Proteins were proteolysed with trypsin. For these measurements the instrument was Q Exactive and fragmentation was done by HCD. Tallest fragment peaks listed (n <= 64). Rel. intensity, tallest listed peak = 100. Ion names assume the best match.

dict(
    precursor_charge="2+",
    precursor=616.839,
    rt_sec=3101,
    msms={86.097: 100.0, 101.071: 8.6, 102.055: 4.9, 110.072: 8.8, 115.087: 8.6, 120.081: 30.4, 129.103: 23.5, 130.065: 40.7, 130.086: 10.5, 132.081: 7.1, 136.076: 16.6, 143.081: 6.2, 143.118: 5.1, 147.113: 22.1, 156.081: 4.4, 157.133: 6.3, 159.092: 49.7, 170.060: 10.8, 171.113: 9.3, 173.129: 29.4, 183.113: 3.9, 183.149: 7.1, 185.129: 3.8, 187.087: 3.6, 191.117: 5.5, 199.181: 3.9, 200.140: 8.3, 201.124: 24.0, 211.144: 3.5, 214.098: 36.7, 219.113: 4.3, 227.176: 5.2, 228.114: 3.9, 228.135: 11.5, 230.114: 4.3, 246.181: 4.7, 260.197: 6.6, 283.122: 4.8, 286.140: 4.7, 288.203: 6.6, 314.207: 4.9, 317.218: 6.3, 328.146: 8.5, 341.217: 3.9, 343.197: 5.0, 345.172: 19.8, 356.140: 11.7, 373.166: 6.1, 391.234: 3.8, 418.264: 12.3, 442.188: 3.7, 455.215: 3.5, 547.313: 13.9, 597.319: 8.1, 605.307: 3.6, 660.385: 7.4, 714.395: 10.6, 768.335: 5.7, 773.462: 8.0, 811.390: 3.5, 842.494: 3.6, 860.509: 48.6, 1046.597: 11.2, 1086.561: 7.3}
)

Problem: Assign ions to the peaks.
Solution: 147.113 = y1 | 246.181 = y2 | 317.218 = y3 | 418.264 = y4 | 547.313 = y5 | 860.509 = y8 | 1046.597 = y9 | 373.166 = b2 | 1086.561 = b9 | 129.103 = y1-18 | 130.086 = y1-17 | 842.494 = y8-18 | 442.188 = b3-18 | 345.172 = a2 | 143.118 = AV-28 internal | 171.113 = AV internal | 173.129 = SL-28 internal | 183.113 = SL-18 internal | 199.181 = LI-28 internal | 201.124 = SL internal | 227.176 = LI internal | 314.207 = SLI internal | 86.097 = immonium L/I | 102.055 = immonium E | 159.092 = immonium W

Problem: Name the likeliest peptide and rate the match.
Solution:
1) WWSLIETAVK (99%)

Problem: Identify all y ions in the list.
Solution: y1, y2, y3, y4, y5, y8 and y9.

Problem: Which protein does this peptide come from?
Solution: TIGR00255 family protein (ANACAC_01880, B0ME85, Anaerostipes caccae), residues 130 to 139.

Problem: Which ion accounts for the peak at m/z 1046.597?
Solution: At m/z 1046.597: y9, corresponding to the last 9 residues (WSLIETAVK), charge 1+.

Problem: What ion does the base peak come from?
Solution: The peak at m/z 86.097 is assigned to immonium L/I, which represents the immonium ion of leucine or isoleucine.